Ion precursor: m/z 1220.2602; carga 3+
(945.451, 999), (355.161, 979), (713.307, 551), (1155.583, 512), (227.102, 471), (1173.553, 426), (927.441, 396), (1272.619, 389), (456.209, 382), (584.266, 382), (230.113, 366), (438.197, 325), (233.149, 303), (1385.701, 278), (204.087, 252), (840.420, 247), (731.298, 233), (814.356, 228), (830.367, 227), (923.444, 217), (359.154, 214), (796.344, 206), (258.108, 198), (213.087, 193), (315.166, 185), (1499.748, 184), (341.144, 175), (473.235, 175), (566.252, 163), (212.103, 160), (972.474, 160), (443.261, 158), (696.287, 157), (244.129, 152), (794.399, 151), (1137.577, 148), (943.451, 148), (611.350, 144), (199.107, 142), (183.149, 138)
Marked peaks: 212.103 int. ASA-H2O, 230.113 int. ASA, 233.149 y2, 244.129 int. ATA, 315.166 b4, 341.144 int. EQT-H2O, 355.161 int. PEQ, 359.154 int. EQT, 443.261 b5, 456.209 int. PEQT, 584.266 int. PEQTQ, 611.350 b7, 713.307 int. PEQTQE, 840.420 b10, 927.441 y8-H2O, 945.451 y8, 972.474 b21++, 1137.577 y10-H2O, 1155.583 y10, 1173.553 b13, 1272.619 b14, 1385.701 b15, 1499.748 b16
Peptide call: VGGTKPAGGDFGEVLNSTANASATATEPLPEQTQETL
Posterior probability: 0.90
Also possible: none found
Mods: none
Mass error: -1.6 ppm
Intensity explained: 69%
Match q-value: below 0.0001
Order not fixed by the main ion series: V1-T4, P6-A7, G8-D10, F11-E13, S17-A21, S22-E27, P28-L29, P30-E35, T36-L37

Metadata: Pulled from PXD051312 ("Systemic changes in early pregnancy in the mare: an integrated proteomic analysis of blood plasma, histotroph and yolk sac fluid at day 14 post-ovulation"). Sample origin: Equus caballus. Enzymatic digestion was performed using trypsin. Fragmentation mode: HCD.